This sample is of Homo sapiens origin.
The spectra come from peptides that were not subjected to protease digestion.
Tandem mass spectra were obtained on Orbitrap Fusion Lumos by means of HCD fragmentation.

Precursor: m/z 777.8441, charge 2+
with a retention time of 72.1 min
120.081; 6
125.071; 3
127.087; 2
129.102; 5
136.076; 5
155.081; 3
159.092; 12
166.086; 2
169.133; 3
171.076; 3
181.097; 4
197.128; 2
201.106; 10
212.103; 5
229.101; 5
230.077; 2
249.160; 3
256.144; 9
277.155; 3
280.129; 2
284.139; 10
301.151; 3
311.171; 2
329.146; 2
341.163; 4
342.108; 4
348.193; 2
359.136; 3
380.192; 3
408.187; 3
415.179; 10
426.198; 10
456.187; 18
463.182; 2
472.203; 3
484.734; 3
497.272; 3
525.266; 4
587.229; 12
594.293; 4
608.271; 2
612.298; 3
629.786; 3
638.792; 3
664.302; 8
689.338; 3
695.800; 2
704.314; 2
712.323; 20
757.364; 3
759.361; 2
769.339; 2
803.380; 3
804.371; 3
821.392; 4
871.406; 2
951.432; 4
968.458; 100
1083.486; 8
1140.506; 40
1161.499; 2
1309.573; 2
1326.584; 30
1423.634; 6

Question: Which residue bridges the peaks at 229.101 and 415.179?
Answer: A difference of 186.078 is observed; it matches tryptophan (W), residue mass 186.079.

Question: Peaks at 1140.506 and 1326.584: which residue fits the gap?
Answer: The difference is 186.078, which corresponds to tryptophan (W), residue mass 186.079.

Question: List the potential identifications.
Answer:
  MPWGDPNYRSANF | 99%

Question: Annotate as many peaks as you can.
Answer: 968.458 y8, 1140.506 y10, 1326.584 y11, 712.323 y12^2+, 456.187 int. PWGD, 587.229 b5, 159.092 immonium W, 284.139 int. PW, 415.179 b3, 201.106 a2, 256.144 int. PW-CO, 1083.486 y9, 120.081 immonium F, 1423.634 y12, 229.101 b2, 136.076 immonium Y, 212.103 int. PN, 951.432 y8-NH3, 341.163 int. PWG, 359.136 int. WGD, 757.364 y6, 484.734 y8^2+, 472.203 b4, 689.338 int. PNYRSA, 166.086 y1, 871.406 y7, 280.129 y2

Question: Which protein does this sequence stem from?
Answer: E3 ubiquitin-protein ligase RNF114 (RNF114, Q9Y508), residues 179 to 191.